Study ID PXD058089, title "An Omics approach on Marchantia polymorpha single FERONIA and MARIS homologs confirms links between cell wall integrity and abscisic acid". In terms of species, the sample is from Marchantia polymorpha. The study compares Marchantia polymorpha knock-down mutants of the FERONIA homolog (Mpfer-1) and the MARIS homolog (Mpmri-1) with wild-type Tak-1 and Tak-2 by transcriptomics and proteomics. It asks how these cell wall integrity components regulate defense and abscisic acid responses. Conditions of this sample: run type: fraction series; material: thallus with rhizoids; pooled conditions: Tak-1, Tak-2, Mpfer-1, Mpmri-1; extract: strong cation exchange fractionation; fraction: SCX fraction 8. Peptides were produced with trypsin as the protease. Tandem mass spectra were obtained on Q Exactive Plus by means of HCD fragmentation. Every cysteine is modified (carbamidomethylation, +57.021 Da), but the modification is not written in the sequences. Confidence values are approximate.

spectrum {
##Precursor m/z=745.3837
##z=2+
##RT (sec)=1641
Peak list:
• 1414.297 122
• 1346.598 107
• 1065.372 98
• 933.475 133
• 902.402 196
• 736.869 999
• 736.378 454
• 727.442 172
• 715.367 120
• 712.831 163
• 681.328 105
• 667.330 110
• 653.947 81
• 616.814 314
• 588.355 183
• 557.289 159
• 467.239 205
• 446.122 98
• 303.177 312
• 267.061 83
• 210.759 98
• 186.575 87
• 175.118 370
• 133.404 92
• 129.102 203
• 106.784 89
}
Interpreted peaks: precursor-NH3++ (736.869) | precursor-H2O++ (736.378) | y1+ (175.118) | y11++ (616.814) | y8++ (467.239) | b8+ (902.402) | y5+ (588.355) | b5+ (557.289) | y8+ (933.475) | y12++ (681.328)
Likeliest peptide: KEIADETDRVTGR (very likely, 90%)
Modified residues: none; Molecular formula: C60H104N20O24; Theoretical neutral mass: 1488.7532 Da; Measured neutral mass: 1488.753 Da; Stretches of unproven order: I3-D5, E6-D8, R9-G12